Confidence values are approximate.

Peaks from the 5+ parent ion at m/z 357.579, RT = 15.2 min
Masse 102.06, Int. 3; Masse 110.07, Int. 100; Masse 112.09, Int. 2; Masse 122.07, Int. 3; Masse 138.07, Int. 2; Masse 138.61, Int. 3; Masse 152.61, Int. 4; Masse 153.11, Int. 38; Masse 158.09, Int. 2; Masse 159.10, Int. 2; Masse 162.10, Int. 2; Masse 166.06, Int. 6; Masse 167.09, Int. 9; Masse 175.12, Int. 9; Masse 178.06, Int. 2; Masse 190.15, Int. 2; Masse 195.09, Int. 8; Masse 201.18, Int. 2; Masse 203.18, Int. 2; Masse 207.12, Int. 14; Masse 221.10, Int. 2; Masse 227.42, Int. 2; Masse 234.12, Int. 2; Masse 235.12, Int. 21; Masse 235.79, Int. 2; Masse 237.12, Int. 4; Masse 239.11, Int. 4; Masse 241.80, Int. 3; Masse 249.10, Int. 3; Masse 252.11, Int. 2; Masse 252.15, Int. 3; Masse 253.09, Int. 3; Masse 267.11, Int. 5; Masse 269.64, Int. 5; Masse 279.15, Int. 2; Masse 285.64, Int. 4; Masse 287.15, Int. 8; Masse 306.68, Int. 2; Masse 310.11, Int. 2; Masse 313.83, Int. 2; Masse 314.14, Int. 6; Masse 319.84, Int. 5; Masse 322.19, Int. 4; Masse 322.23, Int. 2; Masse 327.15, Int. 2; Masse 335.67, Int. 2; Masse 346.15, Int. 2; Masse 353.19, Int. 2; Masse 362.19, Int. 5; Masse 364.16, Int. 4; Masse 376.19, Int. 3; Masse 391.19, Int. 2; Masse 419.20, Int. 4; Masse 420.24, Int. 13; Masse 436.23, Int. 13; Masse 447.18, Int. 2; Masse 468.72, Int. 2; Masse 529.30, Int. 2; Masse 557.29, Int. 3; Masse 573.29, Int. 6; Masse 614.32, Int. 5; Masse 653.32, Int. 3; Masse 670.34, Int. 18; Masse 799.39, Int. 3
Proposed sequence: [iTRAQ8plex]-DHGHPHEPHNFR
P(correct): 99%
Chemical formula: C71[13C]7H110N27[15N]O21; Intensity explained: 69%; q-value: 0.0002; Neutral mass: 1782.859 Da
Ion assignments: 102.06 is imm E, 110.07 is imm H, 112.09 is imm R-17, 158.09 is y1-17, 167.09 is int HG-28, 175.12 is y1, 195.09 is int HG, 207.12 is int HP-28, 235.12 is int HP, 239.11 is int HE-28, 249.10 is int HE-18, 252.11 is int HN, 267.11 is int HE, 279.15 is b2(2+), 287.15 is y4(2+), 322.19 is y2, 335.67 is y5(2+), 346.15 is int PHE-18, 364.16 is int PHE, 376.19 is b4(2+), 391.19 is y6-18(2+), 419.20 is y3-17, 420.24 is b1, 436.23 is y3, 468.72 is y7(2+), 529.30 is a2, 557.29 is b2, 573.29 is y4, 614.32 is b3, 653.32 is y5-17, 670.34 is y5, 799.39 is y6

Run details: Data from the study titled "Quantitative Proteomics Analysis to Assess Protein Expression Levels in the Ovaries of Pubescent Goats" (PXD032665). Sample species: Capra hircus. Sample conditions: strain: Anhui white goat; material: ovary; itraq mix: prepubertal and pubertal ovaries. Protein digestion was performed with trypsin. Tandem mass spectra were obtained on Q Exactive HF.